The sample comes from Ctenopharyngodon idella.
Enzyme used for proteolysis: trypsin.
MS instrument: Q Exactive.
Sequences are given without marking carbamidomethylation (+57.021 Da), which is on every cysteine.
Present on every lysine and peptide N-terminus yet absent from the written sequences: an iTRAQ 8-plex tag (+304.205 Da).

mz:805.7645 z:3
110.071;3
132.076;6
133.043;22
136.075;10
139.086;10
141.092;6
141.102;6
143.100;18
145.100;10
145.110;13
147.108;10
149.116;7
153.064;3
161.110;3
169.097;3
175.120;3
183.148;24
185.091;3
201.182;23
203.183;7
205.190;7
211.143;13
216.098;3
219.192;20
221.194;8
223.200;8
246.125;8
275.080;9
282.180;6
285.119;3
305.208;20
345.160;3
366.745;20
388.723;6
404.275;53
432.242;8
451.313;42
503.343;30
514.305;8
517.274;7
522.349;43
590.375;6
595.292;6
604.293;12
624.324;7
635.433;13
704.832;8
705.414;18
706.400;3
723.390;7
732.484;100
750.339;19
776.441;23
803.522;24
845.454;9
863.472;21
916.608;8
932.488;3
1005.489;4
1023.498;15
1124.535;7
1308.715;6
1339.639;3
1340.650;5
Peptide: VVSN[+0.9840]ASCTTNCLAPLAK
Match probability: 95%
Mass error: -1.7 ppm | Explained intensity: 63% | Bonds covered: 14 of 16 | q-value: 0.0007
Marked peaks:
451.31 → y1
522.35 → y2
635.43 → y3
732.48 → y4
366.75 → y4++
803.52 → y5
916.61 → y6
404.28 → b1
503.34 → b2
590.38 → b3
776.44 → b5
863.47 → b6
1023.50 → b7
1124.54 → b8
1339.64 → b10
845.45 → b6-H2O
1005.49 → b7-H2O
141.10 → int. AP-CO
169.10 → int. AP
183.15 → int. PL-CO
211.14 → int. PL
216.10 → int. TN
275.08 → int. NC
282.18 → int. LAP
133.04 → imm. C(cam)
305.21 → intact tag
1340.65 → b10 13C